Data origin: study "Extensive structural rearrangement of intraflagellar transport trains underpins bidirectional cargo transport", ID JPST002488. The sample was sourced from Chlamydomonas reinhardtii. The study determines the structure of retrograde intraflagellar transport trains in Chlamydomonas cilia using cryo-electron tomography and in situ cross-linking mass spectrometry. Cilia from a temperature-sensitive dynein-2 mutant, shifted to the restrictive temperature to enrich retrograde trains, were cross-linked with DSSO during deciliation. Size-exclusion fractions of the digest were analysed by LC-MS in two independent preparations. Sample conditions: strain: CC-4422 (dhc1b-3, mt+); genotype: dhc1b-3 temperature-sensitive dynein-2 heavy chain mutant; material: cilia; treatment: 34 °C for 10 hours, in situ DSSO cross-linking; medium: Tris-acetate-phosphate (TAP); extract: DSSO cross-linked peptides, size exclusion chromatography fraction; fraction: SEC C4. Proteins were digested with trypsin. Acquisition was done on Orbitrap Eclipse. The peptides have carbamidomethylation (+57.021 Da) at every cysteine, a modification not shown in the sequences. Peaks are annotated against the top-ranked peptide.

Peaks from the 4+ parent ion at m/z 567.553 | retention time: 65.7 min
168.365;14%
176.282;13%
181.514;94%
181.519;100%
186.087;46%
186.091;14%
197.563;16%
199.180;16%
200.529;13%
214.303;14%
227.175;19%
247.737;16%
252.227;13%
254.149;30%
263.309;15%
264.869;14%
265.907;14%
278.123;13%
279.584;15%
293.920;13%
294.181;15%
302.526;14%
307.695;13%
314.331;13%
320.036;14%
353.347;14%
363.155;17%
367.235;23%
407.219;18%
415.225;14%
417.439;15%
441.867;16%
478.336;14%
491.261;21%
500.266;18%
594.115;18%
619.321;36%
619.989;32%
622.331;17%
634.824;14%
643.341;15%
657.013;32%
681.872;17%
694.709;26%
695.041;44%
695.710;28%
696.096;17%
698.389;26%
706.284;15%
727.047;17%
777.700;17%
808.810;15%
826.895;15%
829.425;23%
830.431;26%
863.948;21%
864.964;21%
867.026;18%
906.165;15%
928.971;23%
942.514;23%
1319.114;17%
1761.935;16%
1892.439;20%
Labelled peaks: 186.087 [b2] | 695.041 [y16+++ isotope] | 619.321 [y14+++] | 657.013 [y15+++] | 694.709 [y16+++] | 698.389 [y5] | 942.514 [y7] | 829.425 [y6] | 863.948 [y13++] | 500.266 [y11+++] | 294.181 [y2] | 415.225 [y6++]
Call: ANILEEVHKQYIMYQLFK - very strong
Molecular formula: C106H163N25O28S | Theoretical neutral mass: 2266.1820 Da | Explained intensity: 24% | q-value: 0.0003 | Protein: Mitogen-activated protein kinase (CHLRE_13g607300v5, A0A2K3D1L5) | Position in protein: 106-123 | Taxon: Chlamydomonas reinhardtii